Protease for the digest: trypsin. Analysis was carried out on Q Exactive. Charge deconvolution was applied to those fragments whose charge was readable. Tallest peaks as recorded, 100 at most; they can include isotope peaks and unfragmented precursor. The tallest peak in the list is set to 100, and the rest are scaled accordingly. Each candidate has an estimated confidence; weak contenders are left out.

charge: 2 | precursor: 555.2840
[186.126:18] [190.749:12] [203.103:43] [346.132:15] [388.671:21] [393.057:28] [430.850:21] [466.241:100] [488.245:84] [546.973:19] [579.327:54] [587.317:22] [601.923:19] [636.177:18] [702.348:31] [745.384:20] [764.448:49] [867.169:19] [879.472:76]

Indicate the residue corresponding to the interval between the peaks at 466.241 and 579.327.
The residue matching the gap of 113.086 is leucine or isoleucine (L/I), residue mass 113.084.

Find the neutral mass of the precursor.
1108.553 Da, from (m/z − 1.00728) × 2.

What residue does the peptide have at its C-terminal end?
Arginine, i.e. R.

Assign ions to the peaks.
y3 +YQR 466.241; y4 +I 579.327; y6 +GK 764.448; y7 +D 879.472; a2 203.103; GK internal 186.126

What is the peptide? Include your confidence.
1. TEDGKIYQR 99%

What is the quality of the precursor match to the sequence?
The calculated m/z comes out at 555.2829, for an error of +1.9 ppm.

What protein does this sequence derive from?
Succinate dehydrogenase [ubiquinone] flavoprotein subunit, mitochondrial (SDHA, P31040), residues 163 to 171.